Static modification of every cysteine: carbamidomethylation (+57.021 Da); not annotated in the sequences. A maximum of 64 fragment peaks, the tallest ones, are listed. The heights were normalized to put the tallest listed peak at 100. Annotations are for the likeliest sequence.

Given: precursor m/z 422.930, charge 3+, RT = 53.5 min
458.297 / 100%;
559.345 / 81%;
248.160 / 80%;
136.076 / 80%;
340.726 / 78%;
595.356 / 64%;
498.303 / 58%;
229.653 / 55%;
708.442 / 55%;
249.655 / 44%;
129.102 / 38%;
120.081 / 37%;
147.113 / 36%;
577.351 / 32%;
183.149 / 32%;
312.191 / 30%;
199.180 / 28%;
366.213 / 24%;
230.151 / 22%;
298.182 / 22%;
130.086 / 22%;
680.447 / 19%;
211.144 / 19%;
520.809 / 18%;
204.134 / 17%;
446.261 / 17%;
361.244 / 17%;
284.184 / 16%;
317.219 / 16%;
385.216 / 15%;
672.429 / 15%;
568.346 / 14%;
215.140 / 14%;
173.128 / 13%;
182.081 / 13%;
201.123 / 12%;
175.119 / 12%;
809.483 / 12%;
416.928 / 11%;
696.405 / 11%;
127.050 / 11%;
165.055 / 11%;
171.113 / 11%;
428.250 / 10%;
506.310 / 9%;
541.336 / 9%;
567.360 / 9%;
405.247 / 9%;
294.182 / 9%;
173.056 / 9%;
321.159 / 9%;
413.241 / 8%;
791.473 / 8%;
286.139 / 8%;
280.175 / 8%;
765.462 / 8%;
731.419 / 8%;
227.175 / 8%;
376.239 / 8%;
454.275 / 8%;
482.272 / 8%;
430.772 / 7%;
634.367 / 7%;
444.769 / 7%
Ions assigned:
- 147.113: y(1)
- 248.160: y(2)
- 361.244: y(3)
- 458.297: y(4)
- 229.653: y(4)++
- 559.345: y(5)
- 280.175: y(5)++
- 672.429: y(6)
- 520.809: y(9)++
- 577.351: y(10)++
- 227.175: b(2)
- 498.303: b(4)
- 249.655: b(4)++
- 595.356: b(5)
- 298.182: b(5)++
- 708.442: b(6)
- 809.483: b(7)
- 405.247: b(7)++
- 129.102: y(1)-H2O
- 130.086: y(1)-NH3
- 230.151: y(2)-H2O
- 541.336: y(5)-H2O
- 376.239: y(7)-H2O++
- 568.346: y(10)-H2O++
- 791.473: b(7)-H2O
- 444.769: b(8)-H2O++
- 199.180: a(2)
- 567.360: a(5)
- 680.447: a(6)
- 416.928: p-H2O+++
- 183.149: int. PL-CO
- 211.144: int. PL
- 215.140: int. LT
- 294.182: int. PLT-H2O
- 312.191: int. PLT
- 413.241: int. TPIT
- 482.272: int. IRDP
Best hit: IIRDPLTPITK
How sure: 0.99
Mods: none; Theoretical neutral mass: 1265.7707 Da; Bonds covered: 9 of 10; Source protein: Uncharacterized protein (EHO51_08595, A0A3G8M6F2); Order taken from the database: R3-D4

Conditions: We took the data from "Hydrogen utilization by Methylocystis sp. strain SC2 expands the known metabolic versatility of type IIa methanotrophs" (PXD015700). Sampled organism(s): Methylocystis hydrogenophila. Sample conditions: strain: SC2; material: cells. Digestion of the proteins employed trypsin. The instrument in this experiment was Q Exactive.